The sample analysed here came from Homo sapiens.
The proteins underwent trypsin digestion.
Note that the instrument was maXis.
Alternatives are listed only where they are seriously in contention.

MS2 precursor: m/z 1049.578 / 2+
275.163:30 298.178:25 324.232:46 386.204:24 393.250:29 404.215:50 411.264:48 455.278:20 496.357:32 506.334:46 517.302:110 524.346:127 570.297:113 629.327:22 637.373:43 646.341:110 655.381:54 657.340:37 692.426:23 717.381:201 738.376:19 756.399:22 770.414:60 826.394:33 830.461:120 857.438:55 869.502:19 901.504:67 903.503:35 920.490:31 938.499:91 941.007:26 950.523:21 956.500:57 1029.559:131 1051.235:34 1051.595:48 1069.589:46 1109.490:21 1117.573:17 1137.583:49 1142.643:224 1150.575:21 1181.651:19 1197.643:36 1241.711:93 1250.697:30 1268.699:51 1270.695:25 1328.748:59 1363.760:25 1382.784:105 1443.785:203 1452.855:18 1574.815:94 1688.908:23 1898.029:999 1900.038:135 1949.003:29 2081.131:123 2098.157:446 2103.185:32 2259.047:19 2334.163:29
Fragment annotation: 298.178 b3 | 386.204 y3-H2O | 393.250 b4-H2O | 404.215 y3 | 411.264 b4 | 506.334 b5-H2O | 517.302 y4 | 524.346 b5 | 570.297 int PLLMD | 637.373 b6-H2O | 646.341 y5 | 655.381 b6 | 717.381 y6 | 770.414 b7 | 830.461 y7 | 857.438 b8 | 901.504 y8 | 938.499 b9-H2O | 941.007 y17-NH3 2+ | 956.500 b9 | 1029.559 y9 | 1051.595 b10-H2O | 1069.589 b10 | 1142.643 y10 | 1197.643 b11 | 1241.711 y11 | 1250.697 b12-H2O | 1268.699 b12 | 1328.748 y12 | 1363.760 b13-H2O | 1443.785 y13 | 1574.815 y14 | 1898.029 y17 | 2098.157 prec
Sequence: SLPLLMDSVIQALAELEQK, very high, 99%
Mods: none
Explained intensity: 78%
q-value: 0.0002
Protein match: N-acetylmuramoyl-L-alanine amidase (PGLYRP2, Q96PD5)
Location: 22-40
Taxon: Homo sapiens
Peptide ends: one end was not made by the enzyme